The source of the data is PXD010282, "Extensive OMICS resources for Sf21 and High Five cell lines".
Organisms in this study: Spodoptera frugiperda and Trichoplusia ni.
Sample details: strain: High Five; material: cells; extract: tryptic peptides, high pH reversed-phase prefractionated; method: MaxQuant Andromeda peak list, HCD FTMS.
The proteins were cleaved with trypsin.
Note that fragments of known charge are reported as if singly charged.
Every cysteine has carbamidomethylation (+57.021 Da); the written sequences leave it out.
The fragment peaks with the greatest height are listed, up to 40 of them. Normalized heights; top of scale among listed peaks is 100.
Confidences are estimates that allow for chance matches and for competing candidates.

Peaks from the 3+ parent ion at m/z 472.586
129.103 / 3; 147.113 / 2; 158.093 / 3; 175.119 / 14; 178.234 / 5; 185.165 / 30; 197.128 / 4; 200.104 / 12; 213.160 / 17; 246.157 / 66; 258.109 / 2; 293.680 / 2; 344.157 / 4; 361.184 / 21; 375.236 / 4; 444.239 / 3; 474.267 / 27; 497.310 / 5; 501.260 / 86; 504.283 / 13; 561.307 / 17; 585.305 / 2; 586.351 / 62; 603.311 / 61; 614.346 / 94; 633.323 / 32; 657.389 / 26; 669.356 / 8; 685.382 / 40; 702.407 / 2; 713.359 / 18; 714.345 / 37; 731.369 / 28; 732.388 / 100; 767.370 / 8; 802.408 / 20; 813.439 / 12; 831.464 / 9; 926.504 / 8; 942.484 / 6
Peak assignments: 158.093 = y1-NH3; 175.119 = y1; 200.104 = int AQ; 246.157 = y2; 258.109 = int QE; 344.157 = y3-NH3; 361.184 = y3; 444.239 = b4; 474.267 = y4; 501.260 = b5; 585.305 = y5-H2O; 586.351 = a6; 603.311 = y5; 614.346 = b6; 657.389 = a7; 685.382 = b7; 713.359 = y6-H2O; 714.345 = y6-NH3; 731.369 = y6; 802.408 = y7; 813.439 = b8; 942.484 = b9
What it could be:
1) RMVGGIAQEIDAR (0.99)
Modified residues: none
Theoretical neutral mass: 1414.7351 Da
Order taken from the database: R1-G4